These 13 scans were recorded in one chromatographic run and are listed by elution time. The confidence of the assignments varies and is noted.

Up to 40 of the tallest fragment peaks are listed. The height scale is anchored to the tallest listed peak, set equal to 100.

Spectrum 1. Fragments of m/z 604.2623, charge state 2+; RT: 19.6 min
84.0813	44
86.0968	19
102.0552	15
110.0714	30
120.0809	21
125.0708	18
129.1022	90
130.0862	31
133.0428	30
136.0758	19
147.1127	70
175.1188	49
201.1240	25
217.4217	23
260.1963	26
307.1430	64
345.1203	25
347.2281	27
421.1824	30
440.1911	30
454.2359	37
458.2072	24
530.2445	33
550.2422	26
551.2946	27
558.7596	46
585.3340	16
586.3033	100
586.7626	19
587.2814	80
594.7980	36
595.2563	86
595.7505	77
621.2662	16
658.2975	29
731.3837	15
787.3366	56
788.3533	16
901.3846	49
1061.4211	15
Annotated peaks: y1 +K (147.1127) | y2 +C[+57.0215] (307.1430) | y3 +N (421.1824) | y5 +AE (621.2662) | b5 (658.2975) | b6 +E (787.3366) | b7 +N (901.3846) | b8 +C[+57.0215] (1061.4211) | y1-H2O (129.1022) | y1-NH3 (130.0862) | parent-H2O²⁺ (595.2563) | parent-NH3²⁺ (595.7505) | imm K-NH3 (84.0813) | imm E (102.0552) | imm C(cam) (133.0428)
Sequence: [+42.0106]-C[+57.0215]REVAENC[+57.0215]K (65%)

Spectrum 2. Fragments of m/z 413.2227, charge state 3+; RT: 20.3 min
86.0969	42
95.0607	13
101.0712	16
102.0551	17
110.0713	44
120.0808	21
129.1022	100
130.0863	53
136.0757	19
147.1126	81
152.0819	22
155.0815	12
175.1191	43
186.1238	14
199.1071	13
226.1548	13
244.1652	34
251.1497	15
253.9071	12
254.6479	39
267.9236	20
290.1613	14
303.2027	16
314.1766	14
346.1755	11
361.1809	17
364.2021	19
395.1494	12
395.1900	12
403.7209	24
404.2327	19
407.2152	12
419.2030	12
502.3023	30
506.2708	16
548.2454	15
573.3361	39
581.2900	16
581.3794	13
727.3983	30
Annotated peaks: y1 +K (147.1126) | y3 +GV (303.2027) | y5 +AQ (502.3023) | y6 +A (573.3361) | y1-H2O (129.1022) | y1-NH3 (130.0863) | b2-H2O (290.1613) | b3-H2O (419.2030) | a1 (152.0819) | parent-H2O³⁺ (407.2152) | imm Q (101.0712) | imm E (102.0551) | imm H (110.0713)
Sequence: [+42.0106]-HKEVEAAQGVK (40%)

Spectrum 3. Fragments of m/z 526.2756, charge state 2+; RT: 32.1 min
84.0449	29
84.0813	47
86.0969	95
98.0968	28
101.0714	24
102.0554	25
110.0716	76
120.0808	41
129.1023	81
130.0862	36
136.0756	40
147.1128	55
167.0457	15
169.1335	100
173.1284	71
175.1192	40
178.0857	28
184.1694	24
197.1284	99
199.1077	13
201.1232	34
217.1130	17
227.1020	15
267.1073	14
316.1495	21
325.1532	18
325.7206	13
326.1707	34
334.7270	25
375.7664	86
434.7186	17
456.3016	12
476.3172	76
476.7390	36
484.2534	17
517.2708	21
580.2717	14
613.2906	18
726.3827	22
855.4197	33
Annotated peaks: nothing assigned
Sequence: no confident match

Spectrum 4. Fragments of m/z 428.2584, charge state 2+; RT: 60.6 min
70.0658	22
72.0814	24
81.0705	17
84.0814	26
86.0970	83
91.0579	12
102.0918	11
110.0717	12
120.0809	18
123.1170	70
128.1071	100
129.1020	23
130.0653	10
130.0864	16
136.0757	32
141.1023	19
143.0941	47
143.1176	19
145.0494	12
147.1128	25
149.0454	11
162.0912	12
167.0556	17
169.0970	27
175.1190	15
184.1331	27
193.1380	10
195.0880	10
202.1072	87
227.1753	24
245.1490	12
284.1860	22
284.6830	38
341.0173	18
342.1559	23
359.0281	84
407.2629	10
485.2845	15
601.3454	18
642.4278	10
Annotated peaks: y1 +K (147.1128) | y3 +FI (407.2629) | y5 +GH (601.3454) | y1-H2O (129.1020) | y1-NH3 (130.0864) | a1 (128.1071) | a2 (227.1753) | internal GHF (342.1559) | imm V (72.0814) | imm K-NH3 (84.0814) | imm L/I (86.0970) | imm H (110.0717) | imm F (120.0809)
Sequence: [+42.0106]-LVGHFIK (35%)

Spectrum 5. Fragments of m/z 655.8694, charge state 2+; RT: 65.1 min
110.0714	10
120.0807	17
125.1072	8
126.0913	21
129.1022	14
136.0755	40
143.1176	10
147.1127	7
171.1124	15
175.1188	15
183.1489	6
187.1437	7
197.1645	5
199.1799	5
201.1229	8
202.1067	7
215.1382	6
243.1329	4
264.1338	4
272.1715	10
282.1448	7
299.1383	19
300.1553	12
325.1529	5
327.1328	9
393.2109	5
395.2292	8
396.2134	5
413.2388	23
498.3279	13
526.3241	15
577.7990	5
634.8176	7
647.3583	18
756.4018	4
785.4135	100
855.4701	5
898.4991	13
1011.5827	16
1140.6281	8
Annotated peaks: y1 +R (175.1188) | y7 (785.4135) | y7²⁺ (393.2109) | y8 +I (898.4991) | y9 +L (1011.5827) | y10 +E (1140.6281) | b1 +[+42.0106]-K (171.1124) | b2 +E (300.1553) | b3 +L (413.2388) | b4 +I (526.3241) | b2-H2O (282.1448) | b3-H2O (395.2292) | b3-NH3 (396.2134) | a1 (143.1176) | a4 (498.3279) | parent-NH3²⁺ (647.3583) | internal EL-CO (215.1382) | internal EL (243.1329)
Sequence: [+42.0106]-KELIPAEEALR (85%)
Precursor mass error: +0.1 ppm
Bond coverage: 5 of 10

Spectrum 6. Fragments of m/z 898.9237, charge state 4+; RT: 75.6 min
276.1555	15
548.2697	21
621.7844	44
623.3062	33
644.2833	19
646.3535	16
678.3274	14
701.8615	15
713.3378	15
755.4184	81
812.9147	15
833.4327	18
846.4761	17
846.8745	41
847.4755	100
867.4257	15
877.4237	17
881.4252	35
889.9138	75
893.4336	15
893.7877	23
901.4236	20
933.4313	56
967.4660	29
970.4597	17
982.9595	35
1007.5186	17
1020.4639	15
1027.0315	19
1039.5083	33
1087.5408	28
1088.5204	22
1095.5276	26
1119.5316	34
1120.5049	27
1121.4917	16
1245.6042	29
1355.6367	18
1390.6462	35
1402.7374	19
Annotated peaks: y2 +EK (276.1555) | y5 +VRD (646.3535) | y9 (1020.4639) | y10 +T (1121.4917) | y13 +PAT (1390.6462) | y17²⁺ (933.4313) | y18²⁺ +V (982.9595) | y19²⁺ +L (1039.5083) | y20²⁺ +C[+57.0215] (1119.5316) | b10²⁺ (621.7844) | b11 +L (1355.6367) | b11²⁺ (678.3274) | b23³⁺ (877.4237)
Sequence: DVMQNHLLQM[+31.9898]LC[+57.0215]LVAM[+15.9949]EKPATTGSDDVRDEK (20%); else DVM[+31.9898]QNHLLQMLC[+57.0215]LVAM[+15.9949]EKPATTGSDDVRDEK (15%)
Same sequence; the site is what is uncertain.

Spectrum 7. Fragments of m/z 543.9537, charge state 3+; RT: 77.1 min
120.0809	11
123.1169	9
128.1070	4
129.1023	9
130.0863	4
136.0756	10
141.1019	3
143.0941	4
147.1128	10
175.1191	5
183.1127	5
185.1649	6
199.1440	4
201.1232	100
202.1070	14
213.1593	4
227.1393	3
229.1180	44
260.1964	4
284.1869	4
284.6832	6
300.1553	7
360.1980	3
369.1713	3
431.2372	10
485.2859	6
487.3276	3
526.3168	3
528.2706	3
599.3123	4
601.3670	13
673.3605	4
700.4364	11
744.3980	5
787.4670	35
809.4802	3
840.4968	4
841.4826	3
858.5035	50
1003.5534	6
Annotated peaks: y1 +R (175.1191) | y3 +QG (360.1980) | y4 +A (431.2372) | y6 +EL (673.3605) | y7 +A (744.3980) | b2 +[+42.0106]-AL (227.1393) | y10-H2O²⁺ (528.2706) | a2 (199.1440)
Sequence: [+42.0106]-ALTTQLTDAELAQGR (40%)

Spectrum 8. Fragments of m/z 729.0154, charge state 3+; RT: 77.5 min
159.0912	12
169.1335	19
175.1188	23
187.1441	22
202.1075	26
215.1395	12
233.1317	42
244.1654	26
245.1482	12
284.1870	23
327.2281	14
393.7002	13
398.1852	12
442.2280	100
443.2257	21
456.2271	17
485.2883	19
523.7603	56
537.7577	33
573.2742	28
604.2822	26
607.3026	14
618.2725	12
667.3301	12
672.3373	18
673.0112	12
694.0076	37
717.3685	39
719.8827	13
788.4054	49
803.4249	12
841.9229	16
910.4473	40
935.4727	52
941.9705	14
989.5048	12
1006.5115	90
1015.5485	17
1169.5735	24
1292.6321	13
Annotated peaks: y1 +R (175.1188) | y4 +NWE (604.2822) | y5 +L (717.3685) | y6 +A (788.4054) | y7 +F (935.4727) | y8 +A (1006.5115) | y9 +Y (1169.5735) | b3 +M[+15.9949]IH (398.1852) | b5 +GY (618.2725) | a2 (233.1317) | imm W (159.0912)
Sequence: M[+15.9949]IHGYPM[+57.0215]IYAFALNWER (70%)

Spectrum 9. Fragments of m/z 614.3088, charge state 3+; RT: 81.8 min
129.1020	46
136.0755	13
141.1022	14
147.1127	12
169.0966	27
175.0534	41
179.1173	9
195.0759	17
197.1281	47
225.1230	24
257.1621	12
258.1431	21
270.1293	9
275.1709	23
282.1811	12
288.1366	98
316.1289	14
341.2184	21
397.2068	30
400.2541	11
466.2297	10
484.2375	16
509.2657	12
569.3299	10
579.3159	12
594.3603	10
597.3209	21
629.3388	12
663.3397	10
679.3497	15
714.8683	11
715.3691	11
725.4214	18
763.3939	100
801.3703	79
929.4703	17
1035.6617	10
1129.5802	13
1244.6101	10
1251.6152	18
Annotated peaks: y1 +K (147.1127) | y2 +Q (275.1709) | y7 (801.3703) | y8 +K (929.4703) | y10 +SL (1129.5802) | y11 +D (1244.6101) | y12²⁺ +L (679.3497) | y13²⁺ +A (714.8683) | y14²⁺ +P (763.3939) | y14³⁺ (509.2657) | b2 +[+42.0106]-C[+57.0215]I (316.1289) | y1-H2O (129.1020) | y2-H2O (257.1621) | y2-NH3 (258.1431) | a1 (175.0534) | a2 (288.1366) | internal PA-CO (141.1022) | internal PA (169.0966) | internal IPA (282.1811) | internal PALD (397.2068) | internal PALDS (484.2375) | internal PALDSL (597.3209) | y13²⁺ 13C (715.3691)
Sequence: [+42.0106]-C[+57.0215]IPALDSLKPANEDQK (85%)
Precursor mass error: +0.5 ppm
Bond coverage: 9 of 15

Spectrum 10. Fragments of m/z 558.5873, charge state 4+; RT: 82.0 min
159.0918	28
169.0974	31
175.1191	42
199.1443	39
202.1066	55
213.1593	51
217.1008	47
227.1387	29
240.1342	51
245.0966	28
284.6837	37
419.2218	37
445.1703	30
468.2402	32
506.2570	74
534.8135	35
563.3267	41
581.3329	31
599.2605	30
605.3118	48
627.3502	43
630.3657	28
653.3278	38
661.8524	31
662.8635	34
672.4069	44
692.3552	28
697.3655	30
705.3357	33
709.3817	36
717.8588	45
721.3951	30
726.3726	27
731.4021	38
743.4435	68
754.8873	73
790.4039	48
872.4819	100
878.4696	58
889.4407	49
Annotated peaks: y9²⁺ (534.8135) | y10²⁺ +G (563.3267) | y12²⁺ +GA (627.3502) | y13²⁺ +A (662.8635)
Sequence: LKPSVIIGVAGAGPLFTH[+57.0215]GVIK (35%)

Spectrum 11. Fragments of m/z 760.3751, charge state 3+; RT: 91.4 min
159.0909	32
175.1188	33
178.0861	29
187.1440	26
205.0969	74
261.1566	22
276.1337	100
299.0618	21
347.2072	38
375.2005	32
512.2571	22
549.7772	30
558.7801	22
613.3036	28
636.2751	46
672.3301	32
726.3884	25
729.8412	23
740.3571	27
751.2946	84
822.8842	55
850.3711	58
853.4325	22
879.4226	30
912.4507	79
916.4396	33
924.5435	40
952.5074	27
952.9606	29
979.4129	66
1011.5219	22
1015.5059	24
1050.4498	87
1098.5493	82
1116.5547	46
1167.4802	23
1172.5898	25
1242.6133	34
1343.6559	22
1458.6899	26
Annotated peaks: y2 +NK (261.1566) | y4 +GH[+57.0215] (512.2571) | y5 +T (613.3036) | y6 +I (726.3884) | y8 +GE (912.4507) | y9 +V (1011.5219) | y10 +S (1098.5493) | y10²⁺ (549.7772) | y12 +GS (1242.6133) | y13 +T (1343.6559) | y13²⁺ (672.3301) | y14 +D (1458.6899) | y14²⁺ (729.8412) | y15²⁺ +W (822.8842) | y16²⁺ +L (879.4226) | y17²⁺ +F (952.9606) | b2 +FG (205.0969) | b3 +A (276.1337) | b4 +V (375.2005) | a4 (347.2072) | imm W (159.0909)
Sequence: FGAVFLWDTGSSVGEITGH[+57.0215]NK (75%)

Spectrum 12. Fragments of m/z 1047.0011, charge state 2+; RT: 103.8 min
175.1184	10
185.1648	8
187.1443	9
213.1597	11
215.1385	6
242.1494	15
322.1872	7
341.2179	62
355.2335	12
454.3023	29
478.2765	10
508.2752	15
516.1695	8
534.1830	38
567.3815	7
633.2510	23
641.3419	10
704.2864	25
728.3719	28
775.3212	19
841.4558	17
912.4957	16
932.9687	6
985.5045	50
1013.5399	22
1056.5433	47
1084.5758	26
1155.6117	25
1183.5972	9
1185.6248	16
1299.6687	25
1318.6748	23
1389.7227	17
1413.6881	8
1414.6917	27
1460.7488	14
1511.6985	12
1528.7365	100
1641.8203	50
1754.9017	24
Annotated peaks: y1 +R (175.1184) | y9 (985.5045) | y10 +A (1056.5433) | y11 +V (1155.6117) | y12 +Y (1318.6748) | y13 +A (1389.7227) | y14 +A (1460.7488) | b5 (534.1830) | b6 +V (633.2510) | b7 +A (704.2864) | b8 +A (775.3212) | b5-H2O (516.1695) | internal VAA (242.1494)
Sequence: [+42.0106]-DFGGDVAAYVAPTNDLNGVR (35%)

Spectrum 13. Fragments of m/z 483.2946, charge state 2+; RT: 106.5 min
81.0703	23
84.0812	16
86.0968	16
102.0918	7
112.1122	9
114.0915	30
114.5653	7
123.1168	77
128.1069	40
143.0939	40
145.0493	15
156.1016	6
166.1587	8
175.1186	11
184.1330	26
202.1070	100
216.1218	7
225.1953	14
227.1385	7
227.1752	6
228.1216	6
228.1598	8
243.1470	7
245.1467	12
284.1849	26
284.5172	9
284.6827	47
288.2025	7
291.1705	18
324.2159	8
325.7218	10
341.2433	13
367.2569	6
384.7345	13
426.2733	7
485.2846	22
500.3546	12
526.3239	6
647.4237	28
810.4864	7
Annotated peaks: y1 +R (175.1186) | y4 +LLV (500.3546) | y5 +F (647.4237) | y5²⁺ (324.2159) | y6 +Y (810.4864) | b1 +[+42.0106]-I (156.1016) | a1 (128.1069) | a2 (291.1705) | imm L/I (86.0968)
Sequence: [+42.0106]-IYFLLVR (65%)

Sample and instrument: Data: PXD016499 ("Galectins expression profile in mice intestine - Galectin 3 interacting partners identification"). The sample was prepared from Mus musculus. Sample conditions: strain: C57BL/6; material: jejunum enterocytes. Digestion protease: trypsin. Fragmentation method: HCD.